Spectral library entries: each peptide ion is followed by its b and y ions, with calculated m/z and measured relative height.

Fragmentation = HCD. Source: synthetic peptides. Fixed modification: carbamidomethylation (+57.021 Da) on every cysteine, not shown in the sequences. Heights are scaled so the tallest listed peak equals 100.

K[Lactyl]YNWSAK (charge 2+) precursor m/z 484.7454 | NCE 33
147.113 84 y1+
218.150 39 y2+
305.182 65 y3+
364.187 24 b2+
478.230 29 b3+
491.261 40 y4+
605.304 100 y5+
664.309 3 b4+
751.341 8 b5+
768.367 100 y6+

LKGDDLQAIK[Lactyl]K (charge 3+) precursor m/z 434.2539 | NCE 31
147.113 23 y1+
230.660 6 y3++
242.186 12 b2+
265.134 10 b5++
266.179 4 y4++
299.208 1 b3+
347.229 85 y2+
385.706 3 b7++
386.750 1 y6++
414.235 6 b4+
421.224 2 b8++
460.313 45 y3+
529.262 82 b5+
531.350 100 y4+
577.824 2 b10++
770.404 7 b7+
772.493 1 y6+
841.441 2 b8+
887.520 1 y7+
954.525 1 b9+
1059.568 1 y9+

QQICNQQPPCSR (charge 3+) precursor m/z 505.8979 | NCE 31
175.119 12 y1+
257.124 14 b2+
260.121 8 y4++
308.647 17 y5++
370.208 14 b3+
372.677 1 y6++
422.182 5 y3+
519.234 26 y4+
530.239 9 b4+
573.743 1 y9++
616.287 100 y5+
630.285 1 y10++
644.282 5 b5+
744.346 5 y6+
772.341 3 b6+
900.399 1 b7+
986.447 1 y8+

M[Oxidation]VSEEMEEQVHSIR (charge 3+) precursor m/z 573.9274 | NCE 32
175.119 50 y1+
247.111 53 b2+
256.651 10 y4++
288.203 6 y2+
306.185 9 y5++
334.143 10 b3+
370.214 2 y6++
375.235 77 y3+
434.735 11 y7++
463.186 1 b4+
499.257 18 y8++
512.294 100 y4+
564.777 73 y9++
611.362 33 y5+
629.298 25 y10++
693.820 7 y11++
723.269 7 b6+
737.336 47 y12++
739.421 25 y6+
786.870 1 y13++
868.464 39 y7+
981.354 1 b8+
997.506 26 y8+
1128.547 14 y9+
1257.589 12 y10+

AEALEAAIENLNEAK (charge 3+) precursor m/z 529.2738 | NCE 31
147.113 43 y1+
201.087 100 b2+
218.150 30 y2+
272.124 71 b3+
347.193 10 y3+
385.208 28 b4+
461.235 12 y4+
501.267 8 y9++
514.251 15 b5+
574.320 26 y5+
585.288 28 b6+
601.307 4 y11++
656.325 21 b7+
657.849 3 y12++
688.362 39 y6+
769.409 6 b8+
817.405 57 y7+
898.452 2 b9+
930.489 14 y8+
1001.526 4 y9+
1072.563 2 y10+
1201.606 4 y11+

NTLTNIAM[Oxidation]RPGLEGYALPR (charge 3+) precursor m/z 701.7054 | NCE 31
175.119 70 y1+
216.098 90 b2+
272.172 23 y2+
329.182 40 b3+
338.692 3 y6++
385.256 4 y3+
430.230 15 b4+
456.293 15 y4+
516.269 5 b9++
614.844 19 y11++
619.356 5 y5+
657.357 9 b6+
676.378 34 y6+
723.880 68 y13++
728.394 8 b7+
742.880 4 b14++
780.422 40 y14++
824.412 1 b15++
837.443 59 y15++
887.967 100 y16++
918.504 2 y8+
944.509 50 y17++
975.526 4 y9+
995.033 4 y18++
1072.579 10 y10+
1128.583 2 b10+

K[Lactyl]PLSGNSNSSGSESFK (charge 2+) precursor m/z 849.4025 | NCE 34
147.113 29 y1+
294.181 13 y2+
298.176 45 b2+
381.213 28 y3+
411.260 100 b3+
498.292 8 b4+
510.256 12 y4+
597.288 9 y5+
654.309 14 y6+
669.357 10 b6+
741.341 30 y7+
749.344 29 y15++
828.373 32 y8+
942.416 20 y9+
1029.448 25 y10+
1143.491 17 y11+
1200.513 35 y12+
1287.545 77 y13+
1400.629 35 y14+
1497.682 17 y15+

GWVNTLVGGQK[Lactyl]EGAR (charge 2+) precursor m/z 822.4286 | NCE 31
175.119 39 y1+
244.108 76 b2+
246.156 5 y2+
303.178 7 y3+
343.176 6 b3+
457.219 2 b4+
558.267 5 b5+
606.822 1 b11++
632.336 11 y5+
671.344 1 b12++
671.351 1 b6+
735.373 1 b14++
760.395 5 y6+
770.420 1 b7+
817.416 10 y7+
874.438 100 y8+
973.506 69 y9+
1012.521 8 b10+
1086.590 28 y10+
1187.638 13 y11+
1301.681 19 y12+
1469.738 3 b14+

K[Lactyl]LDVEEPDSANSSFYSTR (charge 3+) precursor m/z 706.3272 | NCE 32
175.119 100 y1+
314.207 32 b2+
329.176 6 b5++
363.199 32 y3+
429.234 70 b3+
526.262 95 y4+
528.303 22 b4+
635.794 3 b11++
657.345 27 b5+
666.297 11 y12++
673.330 66 y5+
679.310 3 b12++
760.362 84 y6+
786.388 69 b6+
795.339 4 y14++
847.394 64 y7+
961.437 85 y8+
1032.474 30 y9+
1085.500 3 b9+
1119.506 22 y10+
1156.537 2 b10+
1234.533 4 y11+
1331.586 7 y12+
1444.644 1 b13+